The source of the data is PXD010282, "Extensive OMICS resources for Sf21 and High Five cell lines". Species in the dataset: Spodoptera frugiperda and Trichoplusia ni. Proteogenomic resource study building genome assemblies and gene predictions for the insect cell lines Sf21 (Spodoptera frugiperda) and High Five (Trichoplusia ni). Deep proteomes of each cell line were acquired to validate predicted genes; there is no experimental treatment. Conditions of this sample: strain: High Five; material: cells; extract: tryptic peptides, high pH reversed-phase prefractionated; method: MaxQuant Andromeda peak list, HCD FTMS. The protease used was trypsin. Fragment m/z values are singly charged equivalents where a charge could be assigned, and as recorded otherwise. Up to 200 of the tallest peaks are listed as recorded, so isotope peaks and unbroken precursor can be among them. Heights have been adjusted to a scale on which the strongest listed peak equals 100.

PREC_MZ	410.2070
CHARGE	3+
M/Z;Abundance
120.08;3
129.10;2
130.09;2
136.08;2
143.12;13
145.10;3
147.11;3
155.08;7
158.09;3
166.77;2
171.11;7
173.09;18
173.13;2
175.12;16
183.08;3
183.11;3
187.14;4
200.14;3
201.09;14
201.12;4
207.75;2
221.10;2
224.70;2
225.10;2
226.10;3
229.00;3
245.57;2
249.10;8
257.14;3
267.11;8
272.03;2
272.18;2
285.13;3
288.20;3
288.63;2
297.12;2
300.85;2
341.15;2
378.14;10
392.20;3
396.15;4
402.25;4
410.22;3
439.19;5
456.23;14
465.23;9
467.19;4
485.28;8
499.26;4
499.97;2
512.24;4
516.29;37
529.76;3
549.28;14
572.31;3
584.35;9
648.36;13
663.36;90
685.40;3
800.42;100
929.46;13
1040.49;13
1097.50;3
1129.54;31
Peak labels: y1 175.12; y2 288.20; y3 402.25; y4 516.29; y5 663.36; y6 800.42; y7 929.46; y7^2 465.23; y8^2 529.76; y9 1129.54; b2 171.11; y1-NH3 158.09; y4-NH3 499.26; y6-NH3^2 392.20; y7-H2O^2 456.23; y8-H2O 1040.49; a2 143.12; internal AE-CO 173.09; internal AE-H2O 183.08; internal AE 201.09; internal EH-H2O 249.10; internal HF-CO 257.14; internal EH 267.11; internal HF 285.13; internal EEH-H2O 378.14; internal EEH 396.15; internal AEEH 467.19; imm. F 120.08
Candidates:
1. VAEEHFNNLR | 0.99
PTMs: none
Monoisotopic mass: 1227.5996 Da
Mass error: -0.4 ppm
Share of listed intensity explained: 77%
Bonds covered: 9 of 9